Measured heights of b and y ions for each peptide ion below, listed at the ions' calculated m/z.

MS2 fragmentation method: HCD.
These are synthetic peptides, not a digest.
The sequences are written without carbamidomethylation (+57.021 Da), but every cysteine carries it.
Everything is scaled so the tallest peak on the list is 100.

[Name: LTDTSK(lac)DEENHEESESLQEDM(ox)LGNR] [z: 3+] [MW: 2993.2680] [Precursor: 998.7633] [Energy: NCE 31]
175.119 ... 95 y1
215.139 ... 70 b2
289.162 ... 20 y2
330.166 ... 18 b3
346.183 ... 32 y3
417.198 ... 25 b7++
431.214 ... 31 b4
459.267 ... 27 y4
546.261 ... 9 y9++
606.303 ... 16 y5
721.330 ... 46 y6
800.834 ... 48 b13++
850.372 ... 61 y7
952.408 ... 17 y16++
978.431 ... 100 y8
1008.929 ... 46 b17++
1072.959 ... 9 b18++
1137.480 ... 7 b19++
1138.964 ... 17 y19++
1178.547 ... 18 y10
1194.994 ... 7 b20++
1239.022 ... 33 y20++
1333.062 ... 16 y22++
1342.576 ... 11 b11
1390.575 ... 27 y23++
1394.622 ... 24 y12
1523.664 ... 24 y13
$$$$

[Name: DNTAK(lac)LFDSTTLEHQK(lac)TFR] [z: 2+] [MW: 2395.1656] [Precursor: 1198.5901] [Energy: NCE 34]
175.119 ... 21 y1
230.077 ... 32 b2
322.187 ... 14 y2
331.125 ... 61 b3
402.162 ... 46 b4
423.235 ... 25 y3
602.278 ... 53 b5
623.351 ... 33 y4
710.365 ... 11 y11++
715.362 ... 19 b6
751.410 ... 44 y5
841.413 ... 11 y13++
862.430 ... 4 b7
888.469 ... 100 y6
897.955 ... 10 y14++
998.013 ... 14 y15++
1017.511 ... 59 y7
1130.595 ... 33 y8
1231.643 ... 42 y9
1332.691 ... 41 y10
1419.723 ... 93 y11
1534.750 ... 88 y12
1681.818 ... 100 y13
1794.902 ... 71 y14
1995.018 ... 8 y15
$$$$

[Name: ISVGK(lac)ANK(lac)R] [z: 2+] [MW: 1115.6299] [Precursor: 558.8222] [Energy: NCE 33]
175.119 ... 13 y1
201.123 ... 19 b2
300.192 ... 1 b3
357.213 ... 7 b4
375.235 ... 3 y2
380.719 ... 6 y5++
409.230 ... 9 y6++
458.764 ... 9 y7++
489.278 ... 14 y3
502.280 ... 2 y8++
557.329 ... 1 b5
560.315 ... 48 y4
760.431 ... 19 y5
817.453 ... 100 y6
916.521 ... 36 y7
1003.553 ... 40 y8
$$$$